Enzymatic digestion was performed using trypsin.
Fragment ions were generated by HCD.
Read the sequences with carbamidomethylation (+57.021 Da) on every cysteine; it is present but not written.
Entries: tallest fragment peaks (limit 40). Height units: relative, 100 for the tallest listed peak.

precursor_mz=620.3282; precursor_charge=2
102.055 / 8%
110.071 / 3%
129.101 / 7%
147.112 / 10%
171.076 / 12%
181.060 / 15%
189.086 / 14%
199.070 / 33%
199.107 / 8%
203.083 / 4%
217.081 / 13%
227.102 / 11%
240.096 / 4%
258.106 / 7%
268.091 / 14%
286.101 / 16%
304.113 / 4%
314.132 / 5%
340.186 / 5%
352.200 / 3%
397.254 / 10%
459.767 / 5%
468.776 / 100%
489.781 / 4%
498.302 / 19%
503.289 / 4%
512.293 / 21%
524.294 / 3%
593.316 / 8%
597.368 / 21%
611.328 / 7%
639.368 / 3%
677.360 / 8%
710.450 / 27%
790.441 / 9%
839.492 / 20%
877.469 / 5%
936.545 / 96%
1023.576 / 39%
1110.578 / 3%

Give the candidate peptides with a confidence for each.
[Acetyl]-SSSPELVTHLK, high, 90%

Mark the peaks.
102.06	a1+
110.07	imm(H)
129.10	y1-H2O+
147.11	y1+
189.09	a2+
199.07	b2-H2O+
199.11	internal PE-CO
217.08	b2+
227.10	internal PE
286.10	b3-H2O+
304.11	b3+
314.13	internal SPE
340.19	internal PEL
397.25	y3+
459.77	y8-H2O++
468.78	y8++
498.30	y4+
503.29	y9-H2O++
512.29	y9++
597.37	y5+
611.33	parent-H2O++
677.36	internal PELVTH
710.45	y6+
839.49	y7+
936.55	y8+
1023.58	y9+